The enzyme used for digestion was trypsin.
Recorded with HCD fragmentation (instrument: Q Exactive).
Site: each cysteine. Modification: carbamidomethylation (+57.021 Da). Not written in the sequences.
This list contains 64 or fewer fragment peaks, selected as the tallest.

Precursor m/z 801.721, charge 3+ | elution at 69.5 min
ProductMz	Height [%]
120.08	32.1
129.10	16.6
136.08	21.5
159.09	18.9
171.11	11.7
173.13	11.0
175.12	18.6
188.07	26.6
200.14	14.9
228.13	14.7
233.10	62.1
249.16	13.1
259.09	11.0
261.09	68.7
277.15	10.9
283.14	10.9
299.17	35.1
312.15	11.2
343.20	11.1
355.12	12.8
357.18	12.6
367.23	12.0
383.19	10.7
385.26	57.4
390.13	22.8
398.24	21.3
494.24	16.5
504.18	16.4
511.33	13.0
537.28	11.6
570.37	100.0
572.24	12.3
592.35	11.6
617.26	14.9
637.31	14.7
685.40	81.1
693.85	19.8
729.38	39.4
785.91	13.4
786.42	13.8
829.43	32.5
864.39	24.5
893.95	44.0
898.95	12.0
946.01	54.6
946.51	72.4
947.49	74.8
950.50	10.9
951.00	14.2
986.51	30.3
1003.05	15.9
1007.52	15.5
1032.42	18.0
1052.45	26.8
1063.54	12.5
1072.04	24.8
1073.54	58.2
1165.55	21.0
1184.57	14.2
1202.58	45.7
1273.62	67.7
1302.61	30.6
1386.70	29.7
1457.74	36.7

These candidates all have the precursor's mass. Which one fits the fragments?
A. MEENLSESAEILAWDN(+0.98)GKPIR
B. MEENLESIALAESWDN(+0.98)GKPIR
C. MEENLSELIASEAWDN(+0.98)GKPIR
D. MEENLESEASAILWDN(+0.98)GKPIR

Answer: B
Tally of matched b and y ions: 15 for A, 24 for B, 19 for C and 16 for D.

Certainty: 0.99
Peak identities: 570.37: y5, 685.40: y6, 261.09: b2, 1273.62: y11, 233.10: a2, 1073.54: y9, 385.26: y3, 1202.58: y10, 893.95: y16^2+, 729.38: y13^2+, 1457.74: y13, 829.43: y15^2+, 986.51: y8, 1386.70: y12, 1072.04: y19^2+, 390.13: b3, 693.85: y12^2+, 159.09: imm W, 175.12: y1, 504.18: b4, 1007.52: y18^2+, 200.14: internal NL-28, 617.26: b5, 228.13: internal NL, 637.31: y11^2+, 951.00: y17^2+ iso1, 357.18: internal ENL, 537.28: y9^2+, 343.20: y6^2+, 259.09: internal EE, 950.50: y17^2+